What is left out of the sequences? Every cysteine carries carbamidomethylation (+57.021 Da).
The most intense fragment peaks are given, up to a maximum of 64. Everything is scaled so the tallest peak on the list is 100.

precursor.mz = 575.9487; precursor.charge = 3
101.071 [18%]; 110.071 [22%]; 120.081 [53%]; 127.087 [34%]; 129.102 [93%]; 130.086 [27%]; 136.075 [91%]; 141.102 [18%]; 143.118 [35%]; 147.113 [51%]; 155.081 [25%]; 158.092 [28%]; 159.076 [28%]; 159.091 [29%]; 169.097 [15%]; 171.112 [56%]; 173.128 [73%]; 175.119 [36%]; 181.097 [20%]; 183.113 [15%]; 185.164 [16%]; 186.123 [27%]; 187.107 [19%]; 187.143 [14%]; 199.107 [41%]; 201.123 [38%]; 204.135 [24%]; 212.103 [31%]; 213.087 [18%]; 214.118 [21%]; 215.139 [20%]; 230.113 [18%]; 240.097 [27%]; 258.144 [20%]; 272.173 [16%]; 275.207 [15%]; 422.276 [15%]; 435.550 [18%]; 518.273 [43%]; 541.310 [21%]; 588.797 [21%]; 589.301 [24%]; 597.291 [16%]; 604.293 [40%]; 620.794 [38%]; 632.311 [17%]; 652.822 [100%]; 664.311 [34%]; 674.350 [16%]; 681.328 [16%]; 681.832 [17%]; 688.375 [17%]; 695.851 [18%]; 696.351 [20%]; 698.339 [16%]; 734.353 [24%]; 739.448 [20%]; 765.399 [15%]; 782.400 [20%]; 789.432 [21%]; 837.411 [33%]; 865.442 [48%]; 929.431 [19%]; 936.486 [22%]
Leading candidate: no peptide assigned

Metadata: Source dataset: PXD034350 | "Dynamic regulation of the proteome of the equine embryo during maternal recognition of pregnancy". Sample species: Equus caballus. Embryo samples concentrated on 10K Amicon filters, short SDS-PAGE, in-gel reduction, alkylation, LysC and trypsin digestion; nano-LC on a 50 cm C18 EasySpray column coupled to a Q Exactive HF-X, data-dependent acquisition, MaxQuant analysis. Proteolysis was carried out with trypsin. Tandem mass spectra were obtained by HCD.